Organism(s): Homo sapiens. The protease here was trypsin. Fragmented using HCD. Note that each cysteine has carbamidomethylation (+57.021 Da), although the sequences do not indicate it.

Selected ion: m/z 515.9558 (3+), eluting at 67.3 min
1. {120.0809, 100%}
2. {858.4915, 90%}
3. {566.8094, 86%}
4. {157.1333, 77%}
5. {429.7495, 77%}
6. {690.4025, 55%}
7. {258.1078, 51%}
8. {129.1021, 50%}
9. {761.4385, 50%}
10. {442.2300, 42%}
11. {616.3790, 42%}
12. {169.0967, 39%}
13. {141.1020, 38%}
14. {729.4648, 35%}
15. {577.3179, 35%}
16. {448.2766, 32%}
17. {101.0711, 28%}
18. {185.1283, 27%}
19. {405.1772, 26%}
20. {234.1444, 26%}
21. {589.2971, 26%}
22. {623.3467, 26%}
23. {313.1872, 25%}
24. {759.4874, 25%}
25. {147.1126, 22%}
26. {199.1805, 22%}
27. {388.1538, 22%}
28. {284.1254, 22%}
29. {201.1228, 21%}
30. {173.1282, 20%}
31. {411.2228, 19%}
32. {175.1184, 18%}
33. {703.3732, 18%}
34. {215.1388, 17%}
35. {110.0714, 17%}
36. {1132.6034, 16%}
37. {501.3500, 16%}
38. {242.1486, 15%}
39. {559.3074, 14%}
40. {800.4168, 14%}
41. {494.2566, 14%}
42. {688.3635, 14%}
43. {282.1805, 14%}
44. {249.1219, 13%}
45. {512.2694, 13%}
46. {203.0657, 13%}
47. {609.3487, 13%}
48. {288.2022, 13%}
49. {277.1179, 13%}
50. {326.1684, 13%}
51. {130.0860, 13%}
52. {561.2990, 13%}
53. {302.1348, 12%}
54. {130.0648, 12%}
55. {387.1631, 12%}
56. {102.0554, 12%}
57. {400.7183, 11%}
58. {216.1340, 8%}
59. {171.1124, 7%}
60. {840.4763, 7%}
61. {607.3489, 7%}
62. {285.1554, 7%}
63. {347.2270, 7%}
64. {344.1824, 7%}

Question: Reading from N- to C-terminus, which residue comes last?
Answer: That is lysine (K).

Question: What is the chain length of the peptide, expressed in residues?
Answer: The peptide has 14 residues.

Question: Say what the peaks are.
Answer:
- Imm-F, 120.0809
- y8, 858.4915
- a2, 157.1333
- y8++, 429.7495
- y6, 690.4025
- internal QE, 258.1078
- y1-H2O, 129.1021
- y7, 761.4385
- b4, 442.2300
- internal PA, 169.0967
- internal PA-CO, 141.1020
- y5, 577.3179
- y4, 448.2766
- Imm-Q, 101.0711
- b2, 185.1283
- internal QEF, 405.1772
- y2, 234.1444
- b5, 589.2971
- b3, 313.1872
- y1, 147.1126
- internal LS, 201.1228
- internal LS-CO, 173.1282
- internal PALE, 411.2228
- internal TL, 215.1388
- internal IQ, 242.1486
- y5-H2O, 559.3074
- b6, 688.3635
- internal PAL, 282.1805
- internal EF-CO, 249.1219
- internal PALET, 512.2694
- internal EF, 277.1179
- internal LET-H2O, 326.1684
- y1-NH3, 130.0860
- a5, 561.2990
- internal QEF-H2O, 387.1631
- Imm-E, 102.0554
- y2-H2O, 216.1340
- y8-H2O, 840.4763
- y3, 347.2270
- internal LET, 344.1824

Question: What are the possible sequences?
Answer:
1. AIQEFVPALETLSK, probability 99%

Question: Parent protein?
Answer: Protein FAM81B (FAM81B, Q96LP2), residues 244 to 257.

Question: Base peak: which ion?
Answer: m/z 120.0809 is identified as Imm-F, representing the immonium ion of phenylalanine.

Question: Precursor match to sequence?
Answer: A theoretical m/z of 515.9556 puts the error at +0.4 ppm.